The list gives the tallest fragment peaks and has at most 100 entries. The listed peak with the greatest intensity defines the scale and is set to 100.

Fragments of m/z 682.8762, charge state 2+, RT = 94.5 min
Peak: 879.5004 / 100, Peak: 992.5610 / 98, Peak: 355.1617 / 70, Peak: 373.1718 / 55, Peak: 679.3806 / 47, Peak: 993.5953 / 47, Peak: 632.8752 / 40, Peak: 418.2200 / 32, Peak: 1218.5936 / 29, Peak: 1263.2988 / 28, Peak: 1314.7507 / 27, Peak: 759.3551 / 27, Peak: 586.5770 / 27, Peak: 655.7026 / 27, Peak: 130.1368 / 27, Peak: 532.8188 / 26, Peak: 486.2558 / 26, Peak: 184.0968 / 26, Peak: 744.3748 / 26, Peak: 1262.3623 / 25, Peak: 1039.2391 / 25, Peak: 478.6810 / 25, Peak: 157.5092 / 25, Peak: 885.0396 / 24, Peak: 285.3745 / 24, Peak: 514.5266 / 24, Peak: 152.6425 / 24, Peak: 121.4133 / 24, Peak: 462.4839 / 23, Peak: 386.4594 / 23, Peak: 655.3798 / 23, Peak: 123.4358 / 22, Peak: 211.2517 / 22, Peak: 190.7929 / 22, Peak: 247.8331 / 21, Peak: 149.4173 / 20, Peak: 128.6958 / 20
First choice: GSK[Succinyl]LSLGEAFKK
Match confidence: 90%
Modified residues: succinylation on K3
Matched intensity: 33%
Bonds covered: 3 of 11
Taxon: Saccharomyces cerevisiae
Observed mass: 1363.738 Da
Annotation:
* 355.1617 = b3-H2O
* 373.1718 = b3
* 486.2558 = b4
* 679.3806 = y6
* 879.5004 = y8
* 992.5610 = y9

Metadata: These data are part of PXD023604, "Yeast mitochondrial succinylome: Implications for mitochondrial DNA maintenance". Sample species: Saccharomyces cerevisiae. Recorded for this sample: material: mitochondria (mitoplasts); genotype: wild type; extract: anti-succinyllysine enrichment. The sample was digested using trypsin. Mass spectrometer: LTQ Orbitrap Elite. Fragmentation method: HCD.